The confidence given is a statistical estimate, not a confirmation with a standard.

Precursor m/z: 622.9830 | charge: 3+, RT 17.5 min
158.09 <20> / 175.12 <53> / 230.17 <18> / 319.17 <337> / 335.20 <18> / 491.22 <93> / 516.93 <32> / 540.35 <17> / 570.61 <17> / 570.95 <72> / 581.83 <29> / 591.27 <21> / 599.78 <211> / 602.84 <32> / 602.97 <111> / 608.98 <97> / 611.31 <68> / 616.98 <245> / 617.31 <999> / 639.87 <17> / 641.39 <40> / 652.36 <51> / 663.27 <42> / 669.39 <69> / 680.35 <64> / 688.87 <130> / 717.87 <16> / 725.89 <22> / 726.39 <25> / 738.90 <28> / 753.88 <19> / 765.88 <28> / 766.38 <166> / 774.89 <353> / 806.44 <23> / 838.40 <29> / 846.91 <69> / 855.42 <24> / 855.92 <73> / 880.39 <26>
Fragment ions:
ion	m/z
y1	175.12
y3	319.17
y5	491.22
y7	663.27
y13^2+	599.78
b3	540.35
b4	669.39
b4^2+	335.20
b10^2+	602.84
b12^2+	688.87
b14^2+	774.89
y1-NH3	158.09
y13-NH3^2+	591.27
b4-NH3	652.36
b6-NH3	806.44
b12-NH3^2+	680.35
b14-H2O^2+	765.88
b14-NH3^2+	766.38
b16-NH3^2+	838.40
a4	641.39
precursor-H2O^3+	616.98
precursor-NH3^3+	617.31
cleaved tag	230.17
What it could be:
#1 [+229.1629]-GPREPGPAGRGDGDSGR [90%]
Mass error: -1.3 ppm
Matched intensity: 80%
Bonds covered: 6 of 16
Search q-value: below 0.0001
Organism: Homo sapiens

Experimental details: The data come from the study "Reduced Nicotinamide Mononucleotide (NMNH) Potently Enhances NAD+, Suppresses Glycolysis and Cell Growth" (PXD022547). Sample source (organism): Homo sapiens. Proteins extracted in 8 M urea, reduced, alkylated, trypsin digested 14 h, TMT sixplex labelled, pooled, desalted, HPLC fractionated; nano-LC-MS/MS on Orbitrap Fusion Lumos in data-dependent acquisition. Conditions of this sample: material: cultured cells. The proteins were cleaved with trypsin. These are HCD spectra acquired on Orbitrap Fusion Lumos.